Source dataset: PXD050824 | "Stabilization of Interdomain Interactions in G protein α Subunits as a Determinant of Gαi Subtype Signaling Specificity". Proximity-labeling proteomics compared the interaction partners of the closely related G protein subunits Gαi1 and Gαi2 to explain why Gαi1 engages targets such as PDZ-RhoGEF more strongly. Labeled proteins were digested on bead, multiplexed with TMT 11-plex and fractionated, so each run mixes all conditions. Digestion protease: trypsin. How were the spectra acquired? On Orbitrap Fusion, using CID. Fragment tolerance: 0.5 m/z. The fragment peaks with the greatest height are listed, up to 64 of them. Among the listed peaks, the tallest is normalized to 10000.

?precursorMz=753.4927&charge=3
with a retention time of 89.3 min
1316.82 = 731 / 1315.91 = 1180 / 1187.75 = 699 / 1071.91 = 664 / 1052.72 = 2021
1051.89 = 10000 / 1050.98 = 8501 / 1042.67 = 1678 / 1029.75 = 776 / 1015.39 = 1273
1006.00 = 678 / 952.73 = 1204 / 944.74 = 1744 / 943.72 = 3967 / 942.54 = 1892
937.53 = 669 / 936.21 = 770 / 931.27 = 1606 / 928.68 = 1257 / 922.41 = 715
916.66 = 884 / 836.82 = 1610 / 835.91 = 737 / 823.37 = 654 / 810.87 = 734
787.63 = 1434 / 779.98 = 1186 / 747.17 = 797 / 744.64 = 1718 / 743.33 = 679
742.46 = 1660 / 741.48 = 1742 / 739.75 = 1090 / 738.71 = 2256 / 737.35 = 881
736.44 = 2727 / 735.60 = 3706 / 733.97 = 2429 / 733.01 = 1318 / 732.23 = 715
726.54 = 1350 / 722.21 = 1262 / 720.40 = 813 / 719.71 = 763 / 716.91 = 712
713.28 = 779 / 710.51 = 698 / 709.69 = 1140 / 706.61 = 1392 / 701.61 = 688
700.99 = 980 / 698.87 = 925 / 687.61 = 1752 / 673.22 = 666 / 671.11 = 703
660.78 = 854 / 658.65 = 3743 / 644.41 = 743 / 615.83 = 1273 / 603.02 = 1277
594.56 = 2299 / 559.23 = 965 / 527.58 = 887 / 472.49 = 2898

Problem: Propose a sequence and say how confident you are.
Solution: [TMT6plex]-K[TMT6plex]LLSESAQPLK[TMT6plex]K[TMT6plex], 0.99

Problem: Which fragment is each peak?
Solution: y(4)^2 = 472.49; b(7)^2 = 594.56; y(7)^2 = 615.83; b(8)^2 = 658.65; y(8)-18^2 = 671.11; y(10)^2 = 779.98; y(11)^2 = 836.82; b(11)^2 = 942.54; y(4) = 943.72; y(4)+i = 944.74; b(5) = 1029.75; y(5) = 1071.91; b(7) = 1187.75; b(8) = 1315.91; b(8)+i = 1316.82

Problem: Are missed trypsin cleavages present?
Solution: 2, namely after K1 and K11.

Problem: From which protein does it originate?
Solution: Thioredoxin-related transmembrane protein 1 (TMX1, Q9H3N1), residues 223 to 234.